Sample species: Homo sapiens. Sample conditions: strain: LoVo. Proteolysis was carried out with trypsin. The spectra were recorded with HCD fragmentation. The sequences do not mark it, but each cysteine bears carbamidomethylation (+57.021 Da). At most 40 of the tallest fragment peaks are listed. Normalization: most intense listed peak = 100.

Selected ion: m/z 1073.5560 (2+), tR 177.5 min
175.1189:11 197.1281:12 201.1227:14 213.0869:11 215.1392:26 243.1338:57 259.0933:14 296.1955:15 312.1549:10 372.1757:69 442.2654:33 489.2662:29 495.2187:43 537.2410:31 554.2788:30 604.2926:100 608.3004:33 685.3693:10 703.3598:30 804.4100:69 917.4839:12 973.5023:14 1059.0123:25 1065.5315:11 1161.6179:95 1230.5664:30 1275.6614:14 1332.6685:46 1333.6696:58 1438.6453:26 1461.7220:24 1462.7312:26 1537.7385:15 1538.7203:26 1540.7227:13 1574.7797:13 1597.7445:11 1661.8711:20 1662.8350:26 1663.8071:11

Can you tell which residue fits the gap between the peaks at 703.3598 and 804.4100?
A residue mass of 101.0477, that of threonine (T), matches the observed gap of 101.0502.

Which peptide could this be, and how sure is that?
LEELSLEGNPFLTVN[+0.9840]DNLK, 0.98

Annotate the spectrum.
604.2926 = y5, 1161.6179 = y10, 372.1757 = b3, 804.4100 = y7, 1333.6696 = y12+i, 243.1338 = b2, 1332.6685 = y12, 703.3598 = y6, 554.2788 = b5-H2O, 489.2662 = y4, 215.1392 = a2, 1462.7312 = y13+i, 1461.7220 = y13, 201.1227 = internal LS, 1275.6614 = y11, 259.0933 = internal EE, 1574.7797 = y14, 917.4839 = y8, 685.3693 = b6

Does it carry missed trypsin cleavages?
No missed cleavages.